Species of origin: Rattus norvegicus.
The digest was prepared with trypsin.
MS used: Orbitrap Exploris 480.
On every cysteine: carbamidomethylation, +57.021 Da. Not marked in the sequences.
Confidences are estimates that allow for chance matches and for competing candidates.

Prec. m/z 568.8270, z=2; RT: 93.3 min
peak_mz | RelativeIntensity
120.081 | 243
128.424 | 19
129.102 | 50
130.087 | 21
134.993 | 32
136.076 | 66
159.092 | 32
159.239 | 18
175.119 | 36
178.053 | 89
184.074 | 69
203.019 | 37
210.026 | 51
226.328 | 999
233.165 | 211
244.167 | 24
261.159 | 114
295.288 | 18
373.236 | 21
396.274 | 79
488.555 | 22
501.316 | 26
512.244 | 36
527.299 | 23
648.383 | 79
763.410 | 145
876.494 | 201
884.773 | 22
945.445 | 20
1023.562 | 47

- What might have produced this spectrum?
  LFLDFLNVR (confident, 99%)

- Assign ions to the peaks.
  imm(F) 120.081, y1 175.119, a2 233.165, b2 261.159, y4 501.316, y5 648.383, y6 763.410, y7 876.494, y8 1023.562

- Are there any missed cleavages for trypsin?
  No missed cleavages.

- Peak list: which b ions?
  b2.

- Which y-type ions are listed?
  y1, y4, y5, y6, y7 and y8.

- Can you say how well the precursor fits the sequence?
  That is an error of +0.4 ppm, since the calculated m/z is 568.8268.